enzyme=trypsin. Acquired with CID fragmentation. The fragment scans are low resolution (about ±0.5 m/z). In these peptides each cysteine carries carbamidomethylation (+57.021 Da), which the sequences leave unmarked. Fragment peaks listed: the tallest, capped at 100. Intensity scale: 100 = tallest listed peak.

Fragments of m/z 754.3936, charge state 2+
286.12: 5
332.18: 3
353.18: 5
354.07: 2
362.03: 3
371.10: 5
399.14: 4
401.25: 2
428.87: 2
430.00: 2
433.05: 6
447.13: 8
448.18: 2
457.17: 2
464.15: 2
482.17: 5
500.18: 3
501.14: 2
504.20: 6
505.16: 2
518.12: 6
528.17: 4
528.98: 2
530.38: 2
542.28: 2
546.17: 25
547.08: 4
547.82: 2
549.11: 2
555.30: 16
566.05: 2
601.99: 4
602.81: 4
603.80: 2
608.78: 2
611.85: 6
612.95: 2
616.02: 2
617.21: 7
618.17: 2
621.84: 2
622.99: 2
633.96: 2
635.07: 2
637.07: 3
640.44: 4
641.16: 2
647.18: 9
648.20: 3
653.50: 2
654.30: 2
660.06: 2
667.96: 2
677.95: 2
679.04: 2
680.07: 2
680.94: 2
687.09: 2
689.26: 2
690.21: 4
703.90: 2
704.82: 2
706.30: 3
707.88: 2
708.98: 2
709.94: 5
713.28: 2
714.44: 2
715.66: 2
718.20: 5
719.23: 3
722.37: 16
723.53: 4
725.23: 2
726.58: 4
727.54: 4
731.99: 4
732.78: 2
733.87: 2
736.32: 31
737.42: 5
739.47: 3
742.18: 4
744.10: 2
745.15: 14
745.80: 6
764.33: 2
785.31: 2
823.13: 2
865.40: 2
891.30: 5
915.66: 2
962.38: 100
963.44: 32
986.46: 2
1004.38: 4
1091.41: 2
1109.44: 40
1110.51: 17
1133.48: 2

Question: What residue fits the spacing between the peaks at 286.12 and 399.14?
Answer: The match is leucine or isoleucine (L/I): gap 113.02, residue mass 113.08.

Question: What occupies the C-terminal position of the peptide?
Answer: R, that is, arginine.

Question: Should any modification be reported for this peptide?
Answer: Yes, the following: oxidation on M5.

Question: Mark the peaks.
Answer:
b3+ 286.12
a4+ 371.10
b4+ 399.14
y4+ 504.20
y4+ iso1 505.16
a5+ 518.12
b5-H2O+ 528.17
b5-H2O+ iso1 528.98
b5+ 546.17
b5+ iso1 547.08
y9++ 555.30
y5+ 617.21
y5+ iso1 618.17
y11++ 647.18
p-H2O++ 745.15
y6+ 764.33
y7+ 865.40
b8+ 891.30
y8+ 962.38
y8+ iso1 963.44
b9+ 1004.38
y9+ 1109.44
y9+ iso1 1110.51
b10+ 1133.48

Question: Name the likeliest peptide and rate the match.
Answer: VDAIM[Oxidation]PTFIETVR 99%

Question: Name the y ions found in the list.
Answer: y4, y5, y6, y7, y8, y9 and y11.

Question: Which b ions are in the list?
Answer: b3, b4, b5, b8, b9 and b10.

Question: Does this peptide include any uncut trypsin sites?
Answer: The peptide contains none.